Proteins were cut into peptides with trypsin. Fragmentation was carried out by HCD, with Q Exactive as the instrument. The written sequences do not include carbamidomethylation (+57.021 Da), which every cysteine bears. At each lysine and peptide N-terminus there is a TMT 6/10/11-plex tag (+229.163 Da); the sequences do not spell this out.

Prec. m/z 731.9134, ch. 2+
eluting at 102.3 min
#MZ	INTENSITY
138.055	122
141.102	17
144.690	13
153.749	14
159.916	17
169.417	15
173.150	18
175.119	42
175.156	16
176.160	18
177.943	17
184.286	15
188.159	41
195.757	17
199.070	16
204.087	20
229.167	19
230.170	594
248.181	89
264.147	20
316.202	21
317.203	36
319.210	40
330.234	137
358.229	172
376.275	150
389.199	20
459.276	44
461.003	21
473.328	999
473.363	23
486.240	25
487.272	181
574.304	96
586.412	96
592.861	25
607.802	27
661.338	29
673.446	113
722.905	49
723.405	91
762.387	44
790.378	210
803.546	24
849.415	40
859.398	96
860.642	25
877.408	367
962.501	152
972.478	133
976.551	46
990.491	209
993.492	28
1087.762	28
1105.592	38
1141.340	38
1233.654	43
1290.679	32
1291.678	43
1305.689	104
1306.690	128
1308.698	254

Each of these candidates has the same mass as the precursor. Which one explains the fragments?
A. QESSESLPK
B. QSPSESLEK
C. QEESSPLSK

(A)
Series b and y, matched ions: 13 for A, 3 for B and 7 for C.

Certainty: 99%
Ions assigned: 230.17 intact tag | 330.23 a1 | 358.23 b1 | 376.28 y1 | 459.28 a2 | 473.33 y2 | 487.27 b2 | 574.30 b3 | 586.41 y3 | 661.34 b4 | 673.45 y4 | 722.91 parent-H2O(2+) | 723.41 parent-NH3(2+) | 762.39 a5 | 790.38 b5 | 849.42 a6 | 859.40 b6-H2O | 877.41 b6 | 962.50 a7 | 972.48 b7-H2O | 976.55 y7 | 990.49 b7 | 1105.59 y8